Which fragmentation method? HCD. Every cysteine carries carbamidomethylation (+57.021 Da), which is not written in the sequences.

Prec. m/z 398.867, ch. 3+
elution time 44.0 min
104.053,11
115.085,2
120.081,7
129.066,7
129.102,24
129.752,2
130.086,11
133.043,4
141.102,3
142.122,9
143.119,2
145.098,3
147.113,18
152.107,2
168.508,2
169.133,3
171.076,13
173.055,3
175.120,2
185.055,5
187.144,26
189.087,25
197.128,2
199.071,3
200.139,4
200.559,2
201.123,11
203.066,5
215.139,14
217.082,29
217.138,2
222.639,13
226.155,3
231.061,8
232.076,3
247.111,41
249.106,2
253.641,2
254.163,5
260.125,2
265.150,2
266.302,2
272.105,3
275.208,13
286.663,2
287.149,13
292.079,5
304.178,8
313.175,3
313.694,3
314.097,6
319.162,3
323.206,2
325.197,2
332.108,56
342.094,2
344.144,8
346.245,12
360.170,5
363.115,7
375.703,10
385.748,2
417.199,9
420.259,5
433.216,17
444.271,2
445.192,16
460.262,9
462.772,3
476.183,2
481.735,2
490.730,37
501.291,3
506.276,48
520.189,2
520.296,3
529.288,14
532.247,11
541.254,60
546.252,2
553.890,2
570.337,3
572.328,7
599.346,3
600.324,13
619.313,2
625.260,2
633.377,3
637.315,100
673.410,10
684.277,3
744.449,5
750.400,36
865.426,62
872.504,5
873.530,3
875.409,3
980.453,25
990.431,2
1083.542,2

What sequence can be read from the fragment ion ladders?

A neutral mass of 1193.579 Da follows from the precursor at m/z 398.867 with charge 3+.

With water plus a proton (19.018) as the starting point, the y ladder from the C-terminus reads:
y1 147.113: +128.095 = K
y2 275.208: +128.095 = K
y3 346.245: +71.037 = A
y4 506.276: +160.031 = C(+57.02)
y5 637.315: +131.039 = M
y6 750.400: +113.085 = L/I
y7 865.426: +115.026 = D
y8 980.453: +115.027 = D
Spacing between the final y ion and MH+: 214.13 = a gap that fits L/I + T (order open)

b series (read from the N-terminus; start 1.007, a proton):
b2 215.139: +214.132 = a gap that fits L/I + T (order open)
b4 445.192: +230.053 = perhaps D + D

These steps get as far as <214.132>DDLMCAKK, leaving the gaps open. L = Leu or Ile.

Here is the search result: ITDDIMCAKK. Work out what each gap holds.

214.132 = IT (calculated 214.132)
The peptide's calculated mass is 1193.578 Da.

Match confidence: 0.99
Peak identities:
imm(M): 104.053
y_1-18: 129.102
y_1-17: 130.086
imm(C(cam)): 133.043
y_1: 147.113
a_2: 187.144
int(TD-28): 189.087
b_2-18: 197.128
int(TD-18): 199.071
int(AK): 200.139
int(DD-28): 203.066
b_2: 215.139
int(TD): 217.082
int(DD): 231.061
int(CA): 232.076
y_4^2+: 253.641
y_2: 275.208
int(MC): 292.079
int(TDD-18): 314.097
y_5^2+: 319.162
int(TDD): 332.108
int(DDI): 344.144
y_3: 346.245
int(CAK): 360.170
int(MCA): 363.115
y_6^2+: 375.703
a_4: 417.199
y_7^2+: 433.216
b_4: 445.192
y_8^2+: 490.730
y_4: 506.276
int(DIMC): 520.189
y_9-18^2+: 532.247
y_9^2+: 541.254
y_5: 637.315
y_6: 750.400
y_7: 865.426
y_8: 980.453